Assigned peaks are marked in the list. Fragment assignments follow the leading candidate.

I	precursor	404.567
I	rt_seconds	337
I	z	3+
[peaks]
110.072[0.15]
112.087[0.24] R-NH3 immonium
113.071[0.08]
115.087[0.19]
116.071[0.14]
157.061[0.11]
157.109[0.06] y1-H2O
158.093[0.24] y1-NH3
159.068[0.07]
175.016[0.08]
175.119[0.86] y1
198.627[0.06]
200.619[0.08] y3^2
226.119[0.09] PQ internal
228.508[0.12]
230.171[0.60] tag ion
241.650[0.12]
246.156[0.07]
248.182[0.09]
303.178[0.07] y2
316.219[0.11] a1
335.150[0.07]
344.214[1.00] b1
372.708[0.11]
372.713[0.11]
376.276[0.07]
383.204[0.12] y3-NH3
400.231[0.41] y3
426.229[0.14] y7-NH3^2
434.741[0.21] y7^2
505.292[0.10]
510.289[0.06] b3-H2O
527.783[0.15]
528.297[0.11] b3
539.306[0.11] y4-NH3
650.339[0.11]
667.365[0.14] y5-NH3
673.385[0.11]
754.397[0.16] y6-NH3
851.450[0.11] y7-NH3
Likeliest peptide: (+229.16)-NPSQRPQR - 0.98
Mods: a TMT 6/10/11-plex tag on the N-terminus
Molecular formula: C47[13C]4H87N18[15N]O15
Intensity explained: 70%
Backbone bonds with an ion: 5 of 7
From protein: Small ribosomal subunit protein eS10B (RPS10B, P46784)
Protein's organism: Saccharomyces cerevisiae

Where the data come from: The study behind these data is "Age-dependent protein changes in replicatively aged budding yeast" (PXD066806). The sample was sourced from Saccharomyces cerevisiae. The proteins were cleaved with trypsin. For these measurements the instrument was Q Exactive.